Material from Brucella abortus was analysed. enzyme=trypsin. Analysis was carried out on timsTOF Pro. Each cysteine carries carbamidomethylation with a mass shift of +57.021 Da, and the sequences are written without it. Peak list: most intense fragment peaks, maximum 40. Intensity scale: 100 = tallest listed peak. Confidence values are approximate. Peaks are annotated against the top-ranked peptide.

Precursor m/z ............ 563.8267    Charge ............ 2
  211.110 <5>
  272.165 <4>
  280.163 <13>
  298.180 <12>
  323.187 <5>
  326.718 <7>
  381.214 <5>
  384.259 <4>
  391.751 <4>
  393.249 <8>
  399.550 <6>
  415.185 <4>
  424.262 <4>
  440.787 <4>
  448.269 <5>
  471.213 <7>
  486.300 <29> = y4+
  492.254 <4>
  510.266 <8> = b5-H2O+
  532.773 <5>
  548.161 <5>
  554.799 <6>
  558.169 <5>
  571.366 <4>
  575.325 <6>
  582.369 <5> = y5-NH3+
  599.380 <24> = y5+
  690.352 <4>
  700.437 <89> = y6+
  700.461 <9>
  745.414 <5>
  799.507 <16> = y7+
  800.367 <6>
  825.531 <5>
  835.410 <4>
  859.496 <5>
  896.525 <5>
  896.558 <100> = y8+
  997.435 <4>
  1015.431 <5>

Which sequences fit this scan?
1. ETPVTITLPR	very strong, 99%

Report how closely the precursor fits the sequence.
Error in ppm: -0.5 (calculated m/z 563.8270).

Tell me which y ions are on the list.
y4, y5, y6, y7 and y8.

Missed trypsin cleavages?
No missed sites.